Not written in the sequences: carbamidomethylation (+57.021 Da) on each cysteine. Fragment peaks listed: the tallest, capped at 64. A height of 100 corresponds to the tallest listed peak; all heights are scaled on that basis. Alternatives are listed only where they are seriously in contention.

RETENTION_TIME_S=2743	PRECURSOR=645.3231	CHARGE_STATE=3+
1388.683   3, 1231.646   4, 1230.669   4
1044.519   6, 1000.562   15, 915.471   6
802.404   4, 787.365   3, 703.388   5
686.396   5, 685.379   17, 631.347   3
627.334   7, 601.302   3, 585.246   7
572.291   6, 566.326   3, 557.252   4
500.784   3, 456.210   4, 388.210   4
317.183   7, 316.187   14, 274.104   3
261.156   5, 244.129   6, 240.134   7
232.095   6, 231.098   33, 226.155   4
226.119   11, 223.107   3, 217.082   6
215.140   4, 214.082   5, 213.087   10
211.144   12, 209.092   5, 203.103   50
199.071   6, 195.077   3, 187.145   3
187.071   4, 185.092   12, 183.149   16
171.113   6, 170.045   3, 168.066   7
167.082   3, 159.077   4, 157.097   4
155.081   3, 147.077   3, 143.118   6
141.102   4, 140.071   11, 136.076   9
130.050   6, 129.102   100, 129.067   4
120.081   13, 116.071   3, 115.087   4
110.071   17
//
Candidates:
- TESSGIETEPTVHHLPLS - 85%
Error: +2.4 ppm
Intensity explained: 34%
Bonds covered: 5 of 17
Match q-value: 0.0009
Protein match: Band 4.1-like protein 3 (EPB41L3, Q9Y2J2)
Protein positions: 830-847
Neutral mass: 1932.947 Da
Assignments: imm H (110.071), a2 (203.103), b2-H2O (213.087), internal SSG-H2O (214.082), b2 (231.098), internal SSG (232.095), y3 (316.187), internal HHL (388.210), y9(2+) (500.784), b6-H2O (557.252), y5 (566.326), internal PTVHH (572.291), y6-H2O (685.379), y6 (703.388), y9 (1000.562)

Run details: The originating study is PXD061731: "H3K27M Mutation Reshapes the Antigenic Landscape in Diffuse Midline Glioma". The sample was prepared from Homo sapiens. Experimental condition: strain: BT245; material: cells; genotype: H3K27M knockout (mutant H3F3A allele disrupted); health: diffuse midline glioma, H3K27-altered; treatment: untreated; medium: tumour stem medium; extract: HLA class I immunoprecipitation (W6/32). Digestion enzyme: none used. The peptide ions were fragmented by HCD; the mass spectrometer was Orbitrap Exploris 480.